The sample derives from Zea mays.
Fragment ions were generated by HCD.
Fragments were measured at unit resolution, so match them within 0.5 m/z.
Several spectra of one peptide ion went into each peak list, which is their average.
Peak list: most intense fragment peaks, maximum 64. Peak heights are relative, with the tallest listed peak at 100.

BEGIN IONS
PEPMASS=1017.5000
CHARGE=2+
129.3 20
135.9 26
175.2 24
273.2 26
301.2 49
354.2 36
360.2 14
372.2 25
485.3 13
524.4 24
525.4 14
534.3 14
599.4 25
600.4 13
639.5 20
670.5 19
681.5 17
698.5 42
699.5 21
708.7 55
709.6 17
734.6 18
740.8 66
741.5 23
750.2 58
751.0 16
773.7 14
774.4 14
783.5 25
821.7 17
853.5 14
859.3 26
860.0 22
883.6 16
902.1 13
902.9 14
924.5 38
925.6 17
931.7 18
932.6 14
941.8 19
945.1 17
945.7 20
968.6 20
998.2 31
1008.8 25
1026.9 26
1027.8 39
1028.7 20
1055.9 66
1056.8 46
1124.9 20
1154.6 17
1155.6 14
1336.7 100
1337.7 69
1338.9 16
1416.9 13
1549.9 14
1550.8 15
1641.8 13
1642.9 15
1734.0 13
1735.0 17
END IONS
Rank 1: HYALNVPLSDGIDDTTFR (firm, 99%)
Modified residues: none; Chemical formula: C90H136N24O30; Cleavages seen: 9 of 17
Fragment matches: 175.2 (y(1)), 273.2 (a(2)), 301.2 (b(2)), 354.2 (b(3)-H2O), 372.2 (b(3)), 485.3 (b(4)), 524.4 (y(4)), 599.4 (b(5)), 639.5 (y(5)), 670.5 (a(6)), 681.5 (b(6)-NH3), 698.5 (b(6)), 699.5 (b(6) isotope), 924.5 (y(8)), 925.6 (y(8) isotope), 1008.8 (p-H2O²⁺), 1336.7 (y(12)), 1337.7 (y(12) isotope), 1549.9 (y(14)), 1550.8 (y(14) isotope), 1734.0 (y(16)), 1735.0 (y(16) isotope)